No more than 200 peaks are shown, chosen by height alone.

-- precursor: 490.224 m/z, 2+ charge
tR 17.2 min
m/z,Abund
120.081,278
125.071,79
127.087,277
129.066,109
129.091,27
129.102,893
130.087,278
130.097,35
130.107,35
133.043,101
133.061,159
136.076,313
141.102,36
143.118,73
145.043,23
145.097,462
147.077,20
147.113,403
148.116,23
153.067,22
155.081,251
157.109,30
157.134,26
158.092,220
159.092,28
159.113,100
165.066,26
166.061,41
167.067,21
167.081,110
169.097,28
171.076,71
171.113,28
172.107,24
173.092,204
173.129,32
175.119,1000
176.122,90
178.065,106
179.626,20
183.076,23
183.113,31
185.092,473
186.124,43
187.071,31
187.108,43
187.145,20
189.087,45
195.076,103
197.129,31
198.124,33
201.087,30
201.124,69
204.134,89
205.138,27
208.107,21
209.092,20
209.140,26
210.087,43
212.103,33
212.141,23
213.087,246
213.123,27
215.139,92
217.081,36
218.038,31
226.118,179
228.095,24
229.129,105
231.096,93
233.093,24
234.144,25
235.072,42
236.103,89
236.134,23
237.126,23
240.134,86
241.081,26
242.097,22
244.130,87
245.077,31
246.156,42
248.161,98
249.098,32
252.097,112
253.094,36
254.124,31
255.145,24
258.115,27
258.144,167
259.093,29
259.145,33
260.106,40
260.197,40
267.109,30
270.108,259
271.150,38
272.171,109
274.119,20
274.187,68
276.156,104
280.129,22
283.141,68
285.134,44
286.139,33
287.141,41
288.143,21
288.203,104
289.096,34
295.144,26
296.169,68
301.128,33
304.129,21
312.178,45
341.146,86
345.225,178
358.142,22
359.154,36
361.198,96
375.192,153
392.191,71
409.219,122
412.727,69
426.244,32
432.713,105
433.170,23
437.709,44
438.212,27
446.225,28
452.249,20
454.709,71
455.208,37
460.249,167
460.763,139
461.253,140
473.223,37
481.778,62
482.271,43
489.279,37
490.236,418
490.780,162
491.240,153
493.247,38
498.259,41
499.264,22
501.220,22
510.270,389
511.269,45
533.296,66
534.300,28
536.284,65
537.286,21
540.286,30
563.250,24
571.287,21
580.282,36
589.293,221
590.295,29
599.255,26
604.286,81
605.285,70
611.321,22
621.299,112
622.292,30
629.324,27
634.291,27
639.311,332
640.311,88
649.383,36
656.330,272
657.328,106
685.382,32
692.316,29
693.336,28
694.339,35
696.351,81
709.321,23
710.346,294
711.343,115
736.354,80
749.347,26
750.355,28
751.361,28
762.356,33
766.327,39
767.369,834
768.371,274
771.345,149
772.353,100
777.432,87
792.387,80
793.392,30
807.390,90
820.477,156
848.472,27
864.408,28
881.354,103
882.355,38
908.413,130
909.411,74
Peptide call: DPGAETYAR - strong
Chemical formula: C41H62N12O16
Monoisotopic mass: 978.4407 Da
Bonds covered: 8 of 8
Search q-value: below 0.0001
Neutral mass: 978.433 Da
Residues the ladder does not order: none
Annotation: imm Y (136.08) | y1-18 (157.11) | y1-17 (158.09) | y1 (175.12) | y1 M+1 (176.12) | a2 (185.09) | b2-18 (195.08) | b2 (213.09) | int(PGA) (226.12) | y2-17 (229.13) | y2 (246.16) | b3-18 (252.10) | b3 (270.11) | b4 (341.15) | int(GAET) (359.15) | y3-17 (392.19) | y3 (409.22) | y8^2 (432.71) | y4 (510.27) | y4 M+1 (511.27) | y5-18 (621.30) | y5 (639.31) | y5 M+1 (640.31) | y6 (710.35) | y6 M+1 (711.34) | y7 (767.37) | y7 M+1 (768.37)

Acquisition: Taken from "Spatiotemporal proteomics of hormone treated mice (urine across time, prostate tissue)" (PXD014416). The specimen is from Mus musculus. The sample: material: prostate; treatment: untreated; time: 8 weeks. Enzyme: trypsin. Which instrument and fragmentation? Q Exactive and HCD.